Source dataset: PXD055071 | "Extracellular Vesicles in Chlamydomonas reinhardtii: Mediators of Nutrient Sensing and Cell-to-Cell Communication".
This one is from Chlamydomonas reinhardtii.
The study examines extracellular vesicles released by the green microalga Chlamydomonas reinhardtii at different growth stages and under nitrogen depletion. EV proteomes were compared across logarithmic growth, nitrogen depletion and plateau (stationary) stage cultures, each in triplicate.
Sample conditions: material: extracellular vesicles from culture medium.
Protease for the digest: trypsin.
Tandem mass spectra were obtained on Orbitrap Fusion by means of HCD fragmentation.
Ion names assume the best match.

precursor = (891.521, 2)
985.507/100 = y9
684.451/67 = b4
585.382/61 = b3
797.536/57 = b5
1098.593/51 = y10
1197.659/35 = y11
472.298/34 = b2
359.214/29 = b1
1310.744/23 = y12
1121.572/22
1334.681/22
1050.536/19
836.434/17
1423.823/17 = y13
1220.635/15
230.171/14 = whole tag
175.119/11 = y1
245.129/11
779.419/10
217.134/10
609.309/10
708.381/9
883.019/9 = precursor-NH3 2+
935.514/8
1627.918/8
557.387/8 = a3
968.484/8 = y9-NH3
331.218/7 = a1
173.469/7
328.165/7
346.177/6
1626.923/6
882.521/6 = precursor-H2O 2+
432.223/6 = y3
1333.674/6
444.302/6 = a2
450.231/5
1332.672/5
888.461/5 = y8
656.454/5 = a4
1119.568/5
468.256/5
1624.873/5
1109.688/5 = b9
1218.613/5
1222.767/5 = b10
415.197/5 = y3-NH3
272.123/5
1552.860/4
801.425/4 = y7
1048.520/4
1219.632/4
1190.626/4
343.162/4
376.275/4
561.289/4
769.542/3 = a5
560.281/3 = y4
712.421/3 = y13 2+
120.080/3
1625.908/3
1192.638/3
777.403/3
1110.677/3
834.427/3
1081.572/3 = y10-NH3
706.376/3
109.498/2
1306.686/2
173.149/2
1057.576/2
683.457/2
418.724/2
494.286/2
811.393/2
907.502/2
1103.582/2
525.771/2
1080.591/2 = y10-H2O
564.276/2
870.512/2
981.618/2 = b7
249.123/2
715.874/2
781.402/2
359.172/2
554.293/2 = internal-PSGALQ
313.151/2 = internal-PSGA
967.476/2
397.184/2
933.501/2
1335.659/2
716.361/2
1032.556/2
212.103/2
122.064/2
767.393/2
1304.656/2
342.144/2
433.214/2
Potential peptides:
#1 [+229.1629]-ELLVLPSGALQQER (99%)
Chemical formula: C76[13C]4H137N20[15N]O24; Explained intensity: 64%; Bond coverage: 11 of 13; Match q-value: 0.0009; Protein: CUB domain-containing protein (CHLRE_02g094600v5, A0A2K3E1H0); Location: 211-224; Species: Chlamydomonas reinhardtii; Order not fixed by the main ion series: G8-A9, Q12-E13